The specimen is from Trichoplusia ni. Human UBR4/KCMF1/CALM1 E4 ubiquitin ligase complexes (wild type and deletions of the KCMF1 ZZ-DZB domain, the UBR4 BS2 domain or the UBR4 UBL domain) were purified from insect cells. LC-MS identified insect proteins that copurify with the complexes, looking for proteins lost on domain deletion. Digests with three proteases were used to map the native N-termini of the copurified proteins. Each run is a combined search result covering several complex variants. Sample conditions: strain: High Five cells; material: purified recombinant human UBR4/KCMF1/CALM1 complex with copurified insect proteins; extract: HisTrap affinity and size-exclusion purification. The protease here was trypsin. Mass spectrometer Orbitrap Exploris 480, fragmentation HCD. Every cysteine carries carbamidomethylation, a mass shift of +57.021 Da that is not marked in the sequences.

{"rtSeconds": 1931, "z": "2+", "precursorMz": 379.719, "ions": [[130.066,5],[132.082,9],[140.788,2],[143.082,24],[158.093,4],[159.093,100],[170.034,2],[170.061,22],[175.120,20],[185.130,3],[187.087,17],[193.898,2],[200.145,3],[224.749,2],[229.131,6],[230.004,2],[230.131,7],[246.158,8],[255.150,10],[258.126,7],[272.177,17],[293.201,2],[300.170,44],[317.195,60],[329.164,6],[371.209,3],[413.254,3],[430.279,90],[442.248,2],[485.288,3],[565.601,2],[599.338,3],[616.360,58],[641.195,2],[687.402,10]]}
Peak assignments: 143.082 (b(2)), 158.093 (y(1)-NH3), 159.093 (W immonium), 175.120 (y(1)), 185.130 (internal-LA), 229.131 (y(2)-NH3), 230.131 (internal-AW-CO), 246.158 (y(2)), 258.126 (internal-AW), 300.170 (y(3)-NH3), 317.195 (y(3)), 329.164 (b(3)), 371.209 (prec-NH3^2), 413.254 (y(4)-NH3), 430.279 (y(4)), 442.248 (b(4)), 599.338 (y(5)-NH3), 616.360 (y(5)), 687.402 (y(6))
Rank 1: AAWLAAR 99%
Chemical formula: C35H55N11O8; Matched intensity: 82%; Bonds covered: 6 of 6; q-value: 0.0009; Precursor neutral mass: 757.423 Da